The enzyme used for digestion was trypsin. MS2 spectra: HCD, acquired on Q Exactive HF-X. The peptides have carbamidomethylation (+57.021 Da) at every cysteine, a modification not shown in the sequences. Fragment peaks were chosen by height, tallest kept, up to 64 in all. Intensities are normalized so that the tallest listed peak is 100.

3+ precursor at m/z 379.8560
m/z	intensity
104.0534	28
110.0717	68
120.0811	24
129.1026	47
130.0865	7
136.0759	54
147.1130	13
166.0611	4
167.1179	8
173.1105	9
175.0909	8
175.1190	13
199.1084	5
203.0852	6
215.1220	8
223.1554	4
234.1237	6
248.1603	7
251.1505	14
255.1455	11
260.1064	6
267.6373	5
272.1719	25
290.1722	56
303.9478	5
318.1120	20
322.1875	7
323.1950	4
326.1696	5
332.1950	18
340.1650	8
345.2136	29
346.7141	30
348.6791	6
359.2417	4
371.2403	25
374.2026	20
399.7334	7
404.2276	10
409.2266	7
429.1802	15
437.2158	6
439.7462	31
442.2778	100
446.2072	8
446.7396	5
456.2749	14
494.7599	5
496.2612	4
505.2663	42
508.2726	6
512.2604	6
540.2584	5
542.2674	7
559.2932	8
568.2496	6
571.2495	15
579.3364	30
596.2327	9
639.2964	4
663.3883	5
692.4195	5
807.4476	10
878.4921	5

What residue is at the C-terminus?
K, lysine.

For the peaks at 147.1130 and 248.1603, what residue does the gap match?
Here the gap is 101.0473, a match for threonine (T) with its residue mass of 101.0477.

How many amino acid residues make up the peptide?
9 residues.

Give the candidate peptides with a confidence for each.
NMRPMYPTK
Estimated confidence: 99%

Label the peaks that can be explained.
104.05: imm(M); 129.10: y1-H2O; 130.09: y1-NH3; 136.08: imm(Y); 147.11: y1; 173.11: y3++; 248.16: y2; 345.21: y3; 446.74: y7++; 508.27: y4; 512.26: y8++
Probably mixed in: KMADLHAVPR [z=3] - 175.12: y1; 272.17: y2; 371.24: y3; 442.28: y4; 446.21: b4; 559.29: b5; 579.34: y5; 692.42: y6; 807.45: y7